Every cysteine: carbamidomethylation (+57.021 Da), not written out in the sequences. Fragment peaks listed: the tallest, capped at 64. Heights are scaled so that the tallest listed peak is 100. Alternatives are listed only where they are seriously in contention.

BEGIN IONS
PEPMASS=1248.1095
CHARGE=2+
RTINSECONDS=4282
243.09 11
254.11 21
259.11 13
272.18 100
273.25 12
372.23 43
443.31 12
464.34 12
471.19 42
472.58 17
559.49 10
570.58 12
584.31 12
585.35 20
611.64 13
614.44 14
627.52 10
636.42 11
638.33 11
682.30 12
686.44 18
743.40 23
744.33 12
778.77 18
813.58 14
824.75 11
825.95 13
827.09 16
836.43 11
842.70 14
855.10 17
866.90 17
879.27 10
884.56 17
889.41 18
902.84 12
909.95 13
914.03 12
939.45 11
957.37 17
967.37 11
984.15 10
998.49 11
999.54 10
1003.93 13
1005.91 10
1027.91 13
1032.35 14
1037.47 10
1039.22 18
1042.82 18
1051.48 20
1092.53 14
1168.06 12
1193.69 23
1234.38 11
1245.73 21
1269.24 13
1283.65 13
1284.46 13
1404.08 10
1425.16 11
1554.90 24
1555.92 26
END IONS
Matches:
1) IEEVVGWQPGTEGGALEGTPTDPR: 90%
Elemental formula: C108H167N29O39
Calculated monoisotopic mass: 2494.1976 Da
Matched intensity: 36%
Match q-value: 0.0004
Source protein: 4a-hydroxytetrahydrobiopterin dehydratase (BK022_03775, A0A1S1PAU0)
Location: 94-117
Precursor neutral mass: 2494.204 Da
Stretches of unproven order: I1-E2, V5-G6, P9-E17, P20-D22, P23-R24
Annotation: 272.18 is y2, 585.35 is y5, 686.44 is y6, 743.40 is y7, 1554.90 is y16, 243.09 is b2, 372.23 is b3, 471.19 is b4, 627.52 is b6, 813.58 is b7, 254.11 is y2-H2O, 443.31 is a4, 744.33 is y7 isotope, 1555.92 is y16 isotope

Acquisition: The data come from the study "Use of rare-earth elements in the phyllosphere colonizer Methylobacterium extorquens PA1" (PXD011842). Taxon: Methylorubrum extorquens PA1. Sample details: strain: PA1; material: bacterial cells; setting: in planta (Arabidopsis thaliana phyllosphere). Digestion: trypsin. Spectra from Orbitrap Fusion, fragmentation method HCD. Fragments were measured at unit resolution, so match them within 0.5 m/z.